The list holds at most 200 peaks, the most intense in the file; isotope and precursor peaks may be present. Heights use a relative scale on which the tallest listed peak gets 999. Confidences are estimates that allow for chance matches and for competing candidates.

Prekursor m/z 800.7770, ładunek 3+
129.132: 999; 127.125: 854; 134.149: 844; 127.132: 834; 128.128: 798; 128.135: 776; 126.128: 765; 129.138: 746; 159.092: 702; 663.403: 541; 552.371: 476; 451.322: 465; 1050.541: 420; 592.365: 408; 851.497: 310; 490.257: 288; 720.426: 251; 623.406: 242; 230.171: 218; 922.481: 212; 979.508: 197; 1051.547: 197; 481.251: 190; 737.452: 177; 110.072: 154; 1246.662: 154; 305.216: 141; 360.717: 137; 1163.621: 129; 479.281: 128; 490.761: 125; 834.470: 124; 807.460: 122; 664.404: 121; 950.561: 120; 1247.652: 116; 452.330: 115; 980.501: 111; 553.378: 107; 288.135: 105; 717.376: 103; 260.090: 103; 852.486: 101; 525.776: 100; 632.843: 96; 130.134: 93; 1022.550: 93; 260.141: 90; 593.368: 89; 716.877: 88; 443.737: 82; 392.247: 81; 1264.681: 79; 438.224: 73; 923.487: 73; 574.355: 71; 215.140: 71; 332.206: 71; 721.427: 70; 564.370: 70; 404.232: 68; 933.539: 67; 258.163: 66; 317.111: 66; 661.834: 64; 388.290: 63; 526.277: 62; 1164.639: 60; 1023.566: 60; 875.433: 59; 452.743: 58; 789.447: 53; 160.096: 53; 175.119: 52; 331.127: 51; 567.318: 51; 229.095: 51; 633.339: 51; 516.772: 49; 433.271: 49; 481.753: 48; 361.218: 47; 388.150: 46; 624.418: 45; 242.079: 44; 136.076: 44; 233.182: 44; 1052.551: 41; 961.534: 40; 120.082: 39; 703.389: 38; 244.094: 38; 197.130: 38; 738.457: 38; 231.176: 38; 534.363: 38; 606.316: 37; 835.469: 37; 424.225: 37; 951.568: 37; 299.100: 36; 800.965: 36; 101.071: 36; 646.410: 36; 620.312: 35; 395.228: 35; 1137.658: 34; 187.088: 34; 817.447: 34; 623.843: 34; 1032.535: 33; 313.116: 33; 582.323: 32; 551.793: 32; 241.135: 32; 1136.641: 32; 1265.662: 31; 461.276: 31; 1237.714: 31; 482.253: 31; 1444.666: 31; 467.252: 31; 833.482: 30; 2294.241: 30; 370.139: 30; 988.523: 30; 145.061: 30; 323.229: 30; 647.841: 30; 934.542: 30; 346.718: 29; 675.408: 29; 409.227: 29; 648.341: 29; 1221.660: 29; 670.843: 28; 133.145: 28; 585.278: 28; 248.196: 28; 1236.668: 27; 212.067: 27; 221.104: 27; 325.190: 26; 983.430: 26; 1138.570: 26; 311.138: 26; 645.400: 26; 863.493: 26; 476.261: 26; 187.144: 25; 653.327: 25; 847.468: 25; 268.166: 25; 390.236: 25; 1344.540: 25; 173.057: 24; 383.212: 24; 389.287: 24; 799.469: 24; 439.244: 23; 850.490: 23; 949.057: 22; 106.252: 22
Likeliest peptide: (+304.21)-SSLAGSDGALTWVNNATK(+304.21), 99%
Modifications: a TMTpro tag on the N-terminus and a TMTpro tag on K18
Monoisotopic mass: 2399.2942 Da
Intensity explained: 76%
Taxon: Mus musculus
Measured neutral mass: 2399.309 Da
Peaks accounted for: 451.322: y1, 552.371: y2, 623.406: y3, 737.452: y4, 851.497: y5, 950.561: y6, 1136.641: y7, 1237.714: y8, 961.534: y16++, 392.247: b1, 479.281: b2, 592.365: b3, 663.403: b4, 720.426: b5, 807.460: b6, 922.481: b7, 979.508: b8, 1050.541: b9, 1163.621: b10, 1264.681: b11, 534.363: y2-H2O, 360.717: y4-NH3++, 833.482: y5-H2O, 834.470: y5-NH3, 933.539: y6-NH3, 461.276: b2-H2O, 574.355: b3-H2O, 645.400: b4-H2O, 789.447: b6-H2O, 1032.535: b9-H2O, 1246.662: b11-H2O, 564.370: a3, 1022.550: a9, 145.061: int. GS, 173.057: int. DG, 187.144: int. LT-CO, 197.130: int. LT-H2O, 215.140: int. LT, 229.095: int. NN, 242.079: int. GSD-H2O, 244.094: int. DGA, 260.090: int. GSD, 260.141: int. TW-CO, 288.135: int. TW, 317.111: int. GSDG, 331.127: int. AGSD, 159.092: immonium W, 305.216: tag ion, 126.128: reporter ion, 127.125: reporter ion, 127.132: reporter ion, 128.128: reporter ion, 128.135: reporter ion, 129.132: reporter ion, 129.138: reporter ion, 130.134: reporter ion, 133.145: reporter ion, 134.149: reporter ion, 160.096: immonium W isotope, 361.218: y4-NH3++ isotope, 452.330: y1 isotope, 553.378: y2 isotope, 593.368: b3 isotope, 664.404: b4 isotope, 721.427: b5 isotope, 738.457: y4 isotope, 835.469: y5-NH3 isotope, 923.487: b7 isotope, 934.542: y6-NH3 isotope, 951.568: y6 isotope, 1051.547: b9 isotope, 1052.551: b9 2nd isotope

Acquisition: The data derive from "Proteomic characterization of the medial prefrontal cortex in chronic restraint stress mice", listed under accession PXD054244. The sample under study is from Mus musculus. Sample conditions: material: medial prefrontal cortex. Proteins were subjected to digestion with trypsin. The mass spectrometer used for acquisition was Orbitrap Fusion Lumos.